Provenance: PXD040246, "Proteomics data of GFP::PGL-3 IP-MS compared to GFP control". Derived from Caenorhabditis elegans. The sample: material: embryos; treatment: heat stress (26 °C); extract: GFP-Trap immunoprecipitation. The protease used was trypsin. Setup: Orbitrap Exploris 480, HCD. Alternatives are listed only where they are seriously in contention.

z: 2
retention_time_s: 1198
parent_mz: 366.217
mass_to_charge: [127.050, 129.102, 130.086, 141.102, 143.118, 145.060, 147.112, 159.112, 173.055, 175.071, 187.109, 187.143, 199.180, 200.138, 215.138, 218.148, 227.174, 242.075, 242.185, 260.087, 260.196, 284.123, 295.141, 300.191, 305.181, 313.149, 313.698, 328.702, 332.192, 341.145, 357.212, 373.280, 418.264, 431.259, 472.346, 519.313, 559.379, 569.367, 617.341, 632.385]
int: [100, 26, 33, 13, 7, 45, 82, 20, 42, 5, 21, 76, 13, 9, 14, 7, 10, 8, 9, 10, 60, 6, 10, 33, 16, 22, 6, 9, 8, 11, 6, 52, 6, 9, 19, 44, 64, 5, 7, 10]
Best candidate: GDSVILK
Reliability: 99%
Not ruled out: nothing close
Modified residues: none; Molecular formula: C32H58N8O11; Theoretical neutral mass: 730.4225 Da; Backbone bonds with an ion: 5 of 6; Protein's organism: Caenorhabditis elegans; Order not fixed by the main ion series: G1-D2
Annotated peaks: [(147.112, "y1"), (260.196, "y2"), (373.280, "y3"), (472.346, "y4"), (559.379, "y5"), (173.055, "b2"), (260.087, "b3"), (129.102, "y1-H2O"), (130.086, "y1-NH3"), (242.185, "y2-H2O"), (328.702, "y6-H2O^2"), (242.075, "b3-H2O"), (341.145, "b4-H2O"), (145.060, "a2"), (357.212, "precursor-H2O^2"), (199.180, "IL-CO internal"), (227.174, "IL internal"), (300.191, "SVI internal")]